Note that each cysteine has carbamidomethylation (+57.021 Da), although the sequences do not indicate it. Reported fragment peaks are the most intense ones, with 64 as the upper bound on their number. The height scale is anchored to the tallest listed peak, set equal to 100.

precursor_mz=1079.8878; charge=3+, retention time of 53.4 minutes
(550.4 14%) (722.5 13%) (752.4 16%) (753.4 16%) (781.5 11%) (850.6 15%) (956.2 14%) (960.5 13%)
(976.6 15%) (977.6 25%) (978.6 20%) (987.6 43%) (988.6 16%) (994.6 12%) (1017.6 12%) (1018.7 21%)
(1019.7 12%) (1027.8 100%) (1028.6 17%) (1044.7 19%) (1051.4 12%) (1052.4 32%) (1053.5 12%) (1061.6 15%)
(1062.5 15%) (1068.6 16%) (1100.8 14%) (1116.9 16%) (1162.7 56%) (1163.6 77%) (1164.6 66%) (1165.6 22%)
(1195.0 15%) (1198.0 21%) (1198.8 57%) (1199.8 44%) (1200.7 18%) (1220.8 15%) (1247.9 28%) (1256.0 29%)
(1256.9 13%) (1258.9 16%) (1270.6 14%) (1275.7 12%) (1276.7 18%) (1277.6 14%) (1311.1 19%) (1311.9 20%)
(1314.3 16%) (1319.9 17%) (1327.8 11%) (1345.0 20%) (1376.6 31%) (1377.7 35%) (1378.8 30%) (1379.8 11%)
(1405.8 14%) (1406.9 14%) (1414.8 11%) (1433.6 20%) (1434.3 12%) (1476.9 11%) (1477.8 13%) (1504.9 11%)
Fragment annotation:
1162.7	y21++
987.6	y8
1376.6	y25++
1256.0	y23++
1345.0	b26++
1433.6	y26++
1044.7	y19++
1319.9	y24++
753.4	b15++
1258.9	b24++
988.6	y8 13C
850.6	y7
1195.0	b23++
1405.8	b14
1406.9	b14 13C
550.4	y4
722.5	y6
1051.4	b10
1504.9	b15
Proposed sequence: GMALNLQADHVGVVVFGNDSLIHQGDLVYR
Certainty: fairly confident
Next best: none
Modified residues: none
Elemental formula: C143H225N41O43S
Theoretical neutral mass: 3236.6401 Da
Error: +0.5 ppm
Cleavages seen: 13 of 29
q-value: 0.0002
Residues whose order the peaks leave open: G1-L4, A8-D9, G12-V14, F16-I22, G25-D26, L27-R30

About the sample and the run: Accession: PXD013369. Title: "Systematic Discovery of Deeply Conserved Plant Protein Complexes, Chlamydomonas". Organism of origin: Chlamydomonas reinhardtii. Sample conditions: run type: fraction series; material: whole cells; fraction: 50. Protease: trypsin. Fragmentation type: CID. Fragment tolerance: 0.5 m/z.